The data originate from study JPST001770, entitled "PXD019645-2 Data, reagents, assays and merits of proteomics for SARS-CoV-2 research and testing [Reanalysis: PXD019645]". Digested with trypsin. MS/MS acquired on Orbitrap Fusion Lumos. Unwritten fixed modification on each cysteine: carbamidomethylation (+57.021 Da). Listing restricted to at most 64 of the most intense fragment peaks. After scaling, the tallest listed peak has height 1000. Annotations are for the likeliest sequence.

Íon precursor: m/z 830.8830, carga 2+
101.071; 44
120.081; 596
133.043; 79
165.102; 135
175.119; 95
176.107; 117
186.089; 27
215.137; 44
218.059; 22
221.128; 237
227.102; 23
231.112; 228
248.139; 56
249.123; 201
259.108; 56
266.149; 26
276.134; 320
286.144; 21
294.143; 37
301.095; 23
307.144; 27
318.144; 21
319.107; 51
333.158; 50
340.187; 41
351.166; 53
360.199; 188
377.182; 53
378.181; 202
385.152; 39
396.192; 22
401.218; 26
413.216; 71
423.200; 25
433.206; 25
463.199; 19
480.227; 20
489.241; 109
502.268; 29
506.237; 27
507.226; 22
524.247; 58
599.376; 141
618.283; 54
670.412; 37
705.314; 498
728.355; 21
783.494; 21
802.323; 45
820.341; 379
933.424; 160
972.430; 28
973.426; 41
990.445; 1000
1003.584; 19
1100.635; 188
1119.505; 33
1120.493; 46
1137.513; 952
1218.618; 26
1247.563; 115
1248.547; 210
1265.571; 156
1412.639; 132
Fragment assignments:
175.119,y1 +R
360.199,y3 +GQ
489.241,y4 +E
618.283,y5 +E
705.314,y6 +S
820.341,y7 +D
933.424,y8 +L
990.445,y9 +G
1137.513,y10 +F
1265.571,y11 +Q
1412.639,y12 +F
249.123,b2 +FT
396.192,b3 +F
524.247,b4 +Q
802.323,y7-H2O
972.430,y9-H2O
973.426,y9-NH3
1119.505,y10-H2O
1120.493,y10-NH3
1247.563,y11-H2O
1248.547,y11-NH3
231.112,b2-H2O
378.181,b3-H2O
506.237,b4-H2O
507.226,b4-NH3
221.128,a2
248.139,internal FQ-CO
276.134,internal FQ
333.158,internal QFG
377.182,internal TFQ
423.200,internal FQF
433.206,internal FGLD
101.071,imm. Q
120.081,imm. F
First choice: FTFQFGLDSEEGQR
Estimated probability: 99%
Modified residues: none; Molecular formula: C74H105N19O25; Bond coverage: 11 of 13; Neutral mass: 1659.751 Da
Probably co-isolated: ELCGTPGYLAPEILK (2+, m/z 830.93): y5 599.376, y6 670.412, y7 783.494, y9 1003.584, y10 1100.635